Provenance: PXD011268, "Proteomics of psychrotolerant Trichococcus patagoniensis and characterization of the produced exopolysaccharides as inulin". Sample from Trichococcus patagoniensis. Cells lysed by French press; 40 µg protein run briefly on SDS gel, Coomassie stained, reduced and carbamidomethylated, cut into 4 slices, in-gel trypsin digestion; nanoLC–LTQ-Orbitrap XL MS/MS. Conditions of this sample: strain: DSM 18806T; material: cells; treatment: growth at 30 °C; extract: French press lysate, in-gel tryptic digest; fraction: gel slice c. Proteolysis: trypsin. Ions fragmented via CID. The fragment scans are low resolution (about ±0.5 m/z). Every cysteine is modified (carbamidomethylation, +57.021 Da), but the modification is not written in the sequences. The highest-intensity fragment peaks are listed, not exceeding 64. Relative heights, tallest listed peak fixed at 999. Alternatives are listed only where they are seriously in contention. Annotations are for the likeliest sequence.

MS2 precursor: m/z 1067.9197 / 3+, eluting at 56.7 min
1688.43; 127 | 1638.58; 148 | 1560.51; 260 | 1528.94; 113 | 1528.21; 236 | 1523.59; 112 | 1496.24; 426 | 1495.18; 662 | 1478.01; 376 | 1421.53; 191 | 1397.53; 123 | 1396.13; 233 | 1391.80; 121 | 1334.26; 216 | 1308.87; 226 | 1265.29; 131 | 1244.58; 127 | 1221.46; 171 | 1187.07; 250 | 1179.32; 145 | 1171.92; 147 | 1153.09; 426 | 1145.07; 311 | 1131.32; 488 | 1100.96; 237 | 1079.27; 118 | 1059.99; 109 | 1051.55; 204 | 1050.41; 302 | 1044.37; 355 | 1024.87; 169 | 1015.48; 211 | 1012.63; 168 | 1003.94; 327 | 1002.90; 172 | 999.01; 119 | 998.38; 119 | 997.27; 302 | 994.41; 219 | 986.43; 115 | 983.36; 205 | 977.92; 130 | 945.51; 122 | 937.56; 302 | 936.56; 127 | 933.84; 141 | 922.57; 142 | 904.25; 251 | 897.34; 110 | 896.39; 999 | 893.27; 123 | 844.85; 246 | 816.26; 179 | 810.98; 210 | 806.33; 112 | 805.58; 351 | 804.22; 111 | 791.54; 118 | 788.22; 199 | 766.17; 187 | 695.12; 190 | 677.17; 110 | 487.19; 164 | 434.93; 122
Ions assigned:
m/z 896.39: y(8)
m/z 805.58: y(15)++
m/z 937.56: b(18)-H2O++
m/z 997.27: y(9)
m/z 1050.41: y(10)-H2O
m/z 1187.07: y(23)-H2O++
m/z 1528.21: b(29)++
m/z 1308.87: b(25)++
m/z 1015.48: y(19)-H2O++
m/z 810.98: b(7)
m/z 983.36: b(9)
m/z 1051.55: y(10)-H2O iso1
m/z 1002.90: b(19)++
m/z 1024.87: y(19)++
m/z 487.19: y(4)
m/z 1265.29: b(12)-H2O
m/z 998.38: y(9) iso1
m/z 1079.27: b(10)-H2O
m/z 1523.59: y(28)++
m/z 897.34: y(8) iso1
Top hit: VGMTQFFTANGELVPVTVIEATPNVVLQVK
Probability: 90%
Modified residues: none; Chemical formula: C146H237N35O43S; Theoretical neutral mass: 3200.7155 Da; Explained intensity: 35%; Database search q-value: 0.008; Protein match: Large ribosomal subunit protein uL3 (rplC, A0A2T5IPA3); Residues: 10-39; Species: Trichococcus patagoniensis; Stretches of unproven order: V1-G2, M3-F7, T8-A9, N10-G11, E12-P15, V16-I19, E20-A21, P23-V25, L27-V29